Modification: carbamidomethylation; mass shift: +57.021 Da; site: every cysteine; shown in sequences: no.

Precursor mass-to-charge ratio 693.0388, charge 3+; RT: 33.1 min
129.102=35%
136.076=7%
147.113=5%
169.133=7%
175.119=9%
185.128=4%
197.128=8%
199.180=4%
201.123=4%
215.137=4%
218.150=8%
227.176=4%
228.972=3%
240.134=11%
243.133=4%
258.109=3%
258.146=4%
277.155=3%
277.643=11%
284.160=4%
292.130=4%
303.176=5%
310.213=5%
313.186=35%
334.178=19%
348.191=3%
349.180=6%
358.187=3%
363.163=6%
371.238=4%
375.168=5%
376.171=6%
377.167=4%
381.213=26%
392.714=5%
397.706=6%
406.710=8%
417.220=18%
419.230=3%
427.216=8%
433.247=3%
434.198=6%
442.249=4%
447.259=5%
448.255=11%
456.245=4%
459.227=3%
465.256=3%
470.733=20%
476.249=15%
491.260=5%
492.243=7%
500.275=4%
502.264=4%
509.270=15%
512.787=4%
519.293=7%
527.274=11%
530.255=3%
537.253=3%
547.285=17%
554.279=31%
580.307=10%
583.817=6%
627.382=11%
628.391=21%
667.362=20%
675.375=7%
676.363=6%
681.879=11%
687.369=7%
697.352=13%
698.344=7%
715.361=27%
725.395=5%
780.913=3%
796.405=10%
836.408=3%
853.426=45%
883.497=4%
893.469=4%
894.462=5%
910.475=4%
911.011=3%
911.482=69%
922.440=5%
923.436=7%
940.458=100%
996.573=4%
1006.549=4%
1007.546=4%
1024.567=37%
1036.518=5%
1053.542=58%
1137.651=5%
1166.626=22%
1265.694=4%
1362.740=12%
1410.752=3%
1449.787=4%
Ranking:
1. KELEQSPVILSGELHNQR (0.75)
2. something else (0.25)
Measured neutral mass: 2076.095 Da
Peak annotations:
m/z 175.119: y1 +R
m/z 303.176: y2 +Q
m/z 417.220: y3 +N
m/z 554.279: y4 +H
m/z 277.643: y4²⁺
m/z 667.362: y5 +L
m/z 796.405: y6 +E
m/z 853.426: y7 +G
m/z 427.216: y7²⁺
m/z 940.458: y8 +S
m/z 470.733: y8²⁺
m/z 1053.542: y9 +L
m/z 527.274: y9²⁺
m/z 1166.626: y10 +I
m/z 583.817: y10²⁺
m/z 1265.694: y11 +V
m/z 1362.740: y12 +P
m/z 681.879: y12²⁺
m/z 1449.787: y13 +S
m/z 725.395: y13²⁺
m/z 258.146: b2 +KE
m/z 500.275: b4 +LE
m/z 715.361: b6 +QS
m/z 358.187: b6²⁺
m/z 406.710: b7²⁺ +P
m/z 911.482: b8 +V
m/z 456.245: b8²⁺
m/z 1024.567: b9 +I
m/z 512.787: b9²⁺
m/z 1137.651: b10 +L
m/z 1410.752: b13 +SGE
m/z 537.253: y4-NH3
m/z 836.408: y7-NH3
m/z 922.440: y8-H2O
m/z 923.436: y8-NH3
m/z 1036.518: y9-NH3
m/z 780.913: y14-NH3²⁺
m/z 240.134: b2-H2O
m/z 697.352: b6-H2O
m/z 349.180: b6-H2O²⁺
m/z 397.706: b7-H2O²⁺
m/z 893.469: b8-H2O
m/z 894.462: b8-NH3
m/z 1006.549: b9-H2O
m/z 1007.546: b9-NH3
m/z 996.573: a9
m/z 687.369: parent-NH3³⁺
m/z 169.133: int PV-CO
m/z 197.128: int PV
m/z 199.180: int IL-CO
m/z 201.123: int LS
m/z 215.137: int EL-CO
m/z 227.176: int IL
m/z 243.133: int EL
m/z 258.109: int EQ
m/z 284.160: int SPV
m/z 310.213: int PVI

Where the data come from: Protease: trypsin. Which instrument and fragmentation? Orbitrap Exploris 480 and HCD.